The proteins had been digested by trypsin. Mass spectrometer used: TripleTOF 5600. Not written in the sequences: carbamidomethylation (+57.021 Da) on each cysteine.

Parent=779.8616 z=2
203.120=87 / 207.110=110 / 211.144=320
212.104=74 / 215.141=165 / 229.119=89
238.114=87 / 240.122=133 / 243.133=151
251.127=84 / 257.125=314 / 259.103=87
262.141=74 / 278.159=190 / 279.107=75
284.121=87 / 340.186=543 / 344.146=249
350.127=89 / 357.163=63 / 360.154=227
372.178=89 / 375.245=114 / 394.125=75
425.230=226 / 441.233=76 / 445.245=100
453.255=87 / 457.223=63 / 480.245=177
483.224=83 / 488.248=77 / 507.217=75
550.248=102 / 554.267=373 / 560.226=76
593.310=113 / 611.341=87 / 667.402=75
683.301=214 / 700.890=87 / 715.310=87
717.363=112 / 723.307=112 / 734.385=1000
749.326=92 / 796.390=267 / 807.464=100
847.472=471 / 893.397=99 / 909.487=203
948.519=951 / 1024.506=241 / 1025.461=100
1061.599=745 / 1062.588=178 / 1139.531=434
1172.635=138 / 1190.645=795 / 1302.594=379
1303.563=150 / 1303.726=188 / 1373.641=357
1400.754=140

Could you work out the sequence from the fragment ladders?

Precursor neutral mass is 1557.709 Da (m/z 779.8616, charge state 2+).

With water plus a proton (19.018) as the starting point, the y ladder from the C-terminus reads:
y2 278.159: +259.141 = possibly K + M (order not shown)
y3 425.230: +147.071 = F
y4 554.267: +129.037 = E
y5 683.301: +129.034 = E
y6 796.390: +113.089 = L/I
y7 909.487: +113.097 = L/I
y8 1024.506: +115.019 = D
y9 1139.531: +115.025 = D
y10 1302.594: +163.063 = Y
y11 1373.641: +71.047 = A
Interval from the last y ion to the full peptide (MH+): 185.07 = possibly A + N, or G + Q (order not shown)

What the steps support is [gap 185.07]AYDDLLEEF[gap 259.141]; they leave the rest open. L is written for L/I.

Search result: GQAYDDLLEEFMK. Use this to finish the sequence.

185.07 = GQ (calculated 185.080)
259.141 = MK (calculated 259.135)
Calculated mass 1557.702 Da; observed 1557.709 Da.

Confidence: 0.99
Assigned peaks:
* 257.13 = b3
* 278.16 = y2
* 344.15 = internal DDL
* 372.18 = internal LEE
* 394.13 = internal YDD
* 425.23 = y3
* 554.27 = y4
* 683.30 = y5
* 796.39 = y6
* 909.49 = y7
* 1024.51 = y8
* 1139.53 = y9
* 1302.59 = y10
* 1373.64 = y11